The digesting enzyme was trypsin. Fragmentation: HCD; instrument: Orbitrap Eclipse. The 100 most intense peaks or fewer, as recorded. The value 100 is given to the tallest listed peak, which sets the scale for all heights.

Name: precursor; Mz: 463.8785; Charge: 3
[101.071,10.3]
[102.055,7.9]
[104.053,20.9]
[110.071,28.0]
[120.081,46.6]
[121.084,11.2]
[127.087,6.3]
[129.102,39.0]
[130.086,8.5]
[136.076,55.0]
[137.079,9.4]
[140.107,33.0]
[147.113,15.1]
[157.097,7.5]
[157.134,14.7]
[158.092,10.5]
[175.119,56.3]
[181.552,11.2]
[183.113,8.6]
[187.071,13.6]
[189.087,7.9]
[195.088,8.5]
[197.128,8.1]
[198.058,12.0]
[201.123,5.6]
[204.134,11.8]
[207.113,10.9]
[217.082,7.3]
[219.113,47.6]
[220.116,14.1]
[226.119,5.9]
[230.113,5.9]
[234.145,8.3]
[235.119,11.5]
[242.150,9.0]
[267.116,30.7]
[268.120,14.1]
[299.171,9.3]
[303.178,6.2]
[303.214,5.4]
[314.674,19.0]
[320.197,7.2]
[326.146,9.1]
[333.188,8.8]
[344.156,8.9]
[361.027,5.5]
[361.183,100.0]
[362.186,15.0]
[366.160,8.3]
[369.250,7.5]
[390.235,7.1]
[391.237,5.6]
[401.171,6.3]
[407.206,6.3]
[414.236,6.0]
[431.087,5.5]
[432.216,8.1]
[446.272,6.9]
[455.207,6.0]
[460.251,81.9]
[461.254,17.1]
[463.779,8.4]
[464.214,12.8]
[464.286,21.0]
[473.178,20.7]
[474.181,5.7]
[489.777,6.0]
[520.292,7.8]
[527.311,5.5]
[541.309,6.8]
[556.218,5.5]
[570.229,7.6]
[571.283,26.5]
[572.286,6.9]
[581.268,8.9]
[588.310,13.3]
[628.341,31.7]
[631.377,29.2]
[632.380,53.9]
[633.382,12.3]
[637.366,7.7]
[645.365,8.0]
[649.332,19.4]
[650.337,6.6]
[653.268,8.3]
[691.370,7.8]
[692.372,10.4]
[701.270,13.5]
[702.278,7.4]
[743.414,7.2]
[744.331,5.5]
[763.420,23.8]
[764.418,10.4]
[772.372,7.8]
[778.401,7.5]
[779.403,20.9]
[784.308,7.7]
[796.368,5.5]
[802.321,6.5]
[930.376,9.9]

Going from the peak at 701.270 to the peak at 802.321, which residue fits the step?
The two peaks differ by 101.051; this matches threonine (T), residue mass 101.048.

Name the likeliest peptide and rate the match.
MPHGYDTQVGER
Confidence in the match: high

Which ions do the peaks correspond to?
imm Q = 101.07 | imm E = 102.06 | imm M = 104.05 | imm H = 110.07 | imm Y = 136.08 | imm Y 13C = 137.08 | y1-NH3 = 158.09 | y1 = 175.12 | y3-NH3 = 344.16 | y3 = 361.18 | y3 13C = 362.19 | b3 = 366.16 | internal PHGY = 455.21 | y4 = 460.25 | y4 13C = 461.25 | internal HGYD = 473.18 | internal HGYD 13C = 474.18 | internal PHGYD = 570.23 | y5-NH3 = 571.28 | y5-NH3 13C = 572.29 | y10++ = 581.27 | y5 = 588.31 | b6 = 701.27 | b6 13C = 702.28 | b7-H2O = 784.31 | b7 = 802.32 | b8 = 930.38

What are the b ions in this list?
b3, b6, b7 and b8.

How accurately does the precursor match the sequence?
The calculated m/z comes out at 463.8787, for an error of -0.5 ppm.

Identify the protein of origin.
Iron-sulfur clusters transporter ABCB7, mitochondrial (ABCB7, O75027, Homo sapiens), residues 594 to 605.

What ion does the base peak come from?
m/z 361.183 represents y3, namely the last 3 residues (GER), charge 1+.